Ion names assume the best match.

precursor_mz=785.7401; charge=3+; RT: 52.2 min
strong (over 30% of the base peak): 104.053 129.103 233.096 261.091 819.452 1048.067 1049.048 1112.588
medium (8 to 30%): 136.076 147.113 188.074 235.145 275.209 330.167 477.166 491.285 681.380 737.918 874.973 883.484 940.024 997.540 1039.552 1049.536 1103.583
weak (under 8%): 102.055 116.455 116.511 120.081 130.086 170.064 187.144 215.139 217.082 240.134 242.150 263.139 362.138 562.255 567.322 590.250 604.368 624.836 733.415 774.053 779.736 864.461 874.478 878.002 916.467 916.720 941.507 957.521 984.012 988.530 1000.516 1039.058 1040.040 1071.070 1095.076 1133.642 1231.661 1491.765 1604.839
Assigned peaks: 102.06 [Imm-E] | 104.05 [Imm-M] | 129.10 [y(1)-H2O] | 130.09 [y(1)-NH3] | 136.08 [Imm-Y] | 147.11 [y(1)] | 217.08 [int TD] | 233.10 [a(2)] | 242.15 [int LQ] | 261.09 [b(2)] | 275.21 [y(2)] | 330.17 [int TDL] | 362.14 [b(3)] | 477.17 [b(4)] | 491.29 [y(4)] | 562.26 [a(5)] | 567.32 [y(9)^2+] | 590.25 [b(5)] | 604.37 [y(5)] | 624.84 [y(10)^2+] | 681.38 [y(11)^2+] | 733.42 [y(6)] | 737.92 [y(12)^2+] | 779.74 [prec-H2O^3+] | 819.45 [y(13)^2+] | 864.46 [y(7)] | 874.48 [y(14)-H2O^2+] | 874.97 [y(14)-NH3^2+] | 883.48 [y(14)^2+] | 940.02 [y(15)^2+] | 988.53 [y(16)-H2O^2+] | 997.54 [y(16)^2+] | 1039.06 [y(17)-H2O^2+] | 1039.55 [y(17)-NH3^2+] | 1048.07 [y(17)^2+] | 1103.58 [y(18)-H2O^2+] | 1112.59 [y(18)^2+] | 1133.64 [y(9)] | 1491.77 [b(12)]
Candidates, best first:
- METDLQYLIDRIMEISEKK: 0.99
Chemical formula: C102H171N25O34S2
Theoretical neutral mass: 2354.1862 Da
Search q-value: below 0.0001
Protein match: Modulator of DNA gyrase (MMP1525, Q6LX28)
Position in protein: 1-19
Observed mass: 2354.198 Da

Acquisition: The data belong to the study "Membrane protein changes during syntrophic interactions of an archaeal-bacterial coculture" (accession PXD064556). The study covers Nitratidesulfovibrio vulgaris str. Hildenborough and Methanococcus maripaludis S2. Conditions of this sample: treatment: monoculture; material: whole cells; medium: CCMA medium, anaerobic, 37 °C; time: stationary phase. Protein cleavage by trypsin. Instrument = Orbitrap Exploris 480; fragmentation = HCD.